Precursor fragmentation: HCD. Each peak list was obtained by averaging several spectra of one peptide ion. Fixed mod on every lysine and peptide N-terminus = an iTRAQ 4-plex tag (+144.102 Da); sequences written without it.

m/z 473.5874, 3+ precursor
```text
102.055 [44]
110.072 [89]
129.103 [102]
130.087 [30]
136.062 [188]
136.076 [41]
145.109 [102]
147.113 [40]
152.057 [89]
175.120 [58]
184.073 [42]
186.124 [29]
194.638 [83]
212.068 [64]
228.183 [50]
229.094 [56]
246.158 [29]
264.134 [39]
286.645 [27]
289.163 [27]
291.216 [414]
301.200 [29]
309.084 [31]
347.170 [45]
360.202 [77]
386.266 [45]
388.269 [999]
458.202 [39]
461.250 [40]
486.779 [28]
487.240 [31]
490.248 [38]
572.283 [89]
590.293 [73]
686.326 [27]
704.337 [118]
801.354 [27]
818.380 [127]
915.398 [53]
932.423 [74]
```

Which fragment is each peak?
mz,ion
291.216,y1 +K
388.269,y2 +P
194.638,y2^2
246.158,b1 +T
360.202,b2 +N
590.293,b4 +ET
704.337,b5 +N
818.380,b6 +N
932.423,b7 +N
186.124,y2-NH3^2
572.283,b4-H2O
686.326,b5-H2O
801.354,b6-NH3
915.398,b7-NH3
461.250,a3
229.094,int. NN
102.055,imm. E
145.109,intact tag

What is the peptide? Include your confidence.
TNETNNNVPK (prob. 0.99)

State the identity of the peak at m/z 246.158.
You are looking at b1 at m/z 246.158, which corresponds to the first residue (T), charge 1+.

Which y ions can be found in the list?
y1 and y2.

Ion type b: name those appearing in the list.
b1, b2, b4, b5, b6 and b7.